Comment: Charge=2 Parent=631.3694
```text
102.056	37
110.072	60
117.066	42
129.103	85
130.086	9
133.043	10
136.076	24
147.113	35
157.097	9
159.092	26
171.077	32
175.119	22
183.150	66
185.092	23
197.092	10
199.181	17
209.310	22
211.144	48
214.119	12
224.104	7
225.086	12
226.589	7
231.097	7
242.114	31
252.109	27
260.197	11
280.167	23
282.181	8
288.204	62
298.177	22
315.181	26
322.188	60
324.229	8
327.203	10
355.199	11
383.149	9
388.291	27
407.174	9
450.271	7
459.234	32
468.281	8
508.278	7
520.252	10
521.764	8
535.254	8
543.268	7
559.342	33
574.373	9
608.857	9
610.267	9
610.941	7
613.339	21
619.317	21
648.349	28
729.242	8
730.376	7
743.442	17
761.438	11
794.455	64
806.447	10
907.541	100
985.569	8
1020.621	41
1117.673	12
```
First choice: [Carbamidomethyl]-SPILGYWKIK
P(correct): 50%
Not ruled out: other (confidence 50%)
Measured neutral mass: 1260.724 Da
Ions assigned:
```text
102.056	37 (n/a)
110.072	60 (n/a)
117.066	42 (a(1))
129.103	85 (y(1)-H2O)
130.086	9 (y(1)-NH3)
133.043	10 (n/a)
136.076	24 (imm(Y))
147.113	35 (y(1))
157.097	9 (n/a)
159.092	26 (imm(W))
171.077	32 (n/a)
175.119	22 (n/a)
183.150	66 (n/a)
185.092	23 (n/a)
197.092	10 (n/a)
199.181	17 (n/a)
209.310	22 (n/a)
211.144	48 (n/a)
214.119	12 (a(2))
224.104	7 (b(2)-H2O)
225.086	12 (n/a)
226.589	7 (n/a)
231.097	7 (n/a)
242.114	31 (b(2))
252.109	27 (n/a)
260.197	11 (y(2))
280.167	23 (n/a)
282.181	8 (n/a)
288.204	62 (n/a)
298.177	22 (n/a)
315.181	26 (n/a)
322.188	60 (n/a)
324.229	8 (int. PIL)
327.203	10 (a(3))
355.199	11 (b(3))
383.149	9 (n/a)
388.291	27 (y(3))
407.174	9 (int. GYW)
450.271	7 (b(4)-H2O)
459.234	32 (n/a)
468.281	8 (b(4))
508.278	7 (n/a)
520.252	10 (int. LGYW)
521.764	8 (n/a)
535.254	8 (n/a)
543.268	7 (n/a)
559.342	33 (y(9)^2)
574.373	9 (y(4))
608.857	9 (n/a)
610.267	9 (n/a)
610.941	7 (n/a)
613.339	21 (n/a)
619.317	21 (n/a)
648.349	28 (n/a)
729.242	8 (n/a)
730.376	7 (n/a)
743.442	17 (n/a)
761.438	11 (n/a)
794.455	64 (y(6))
806.447	10 (n/a)
907.541	100 (y(7))
985.569	8 (n/a)
1020.621	41 (y(8))
1117.673	12 (y(9))
```

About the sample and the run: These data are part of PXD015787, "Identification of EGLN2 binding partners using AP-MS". Sample: Homo sapiens. Experimental condition: material: cell lysate GST pull-down; extract: GST affinity purification, tryptic peptides. Proteins were subjected to digestion with trypsin. Note that the data were acquired on Q Exactive with HCD fragmentation.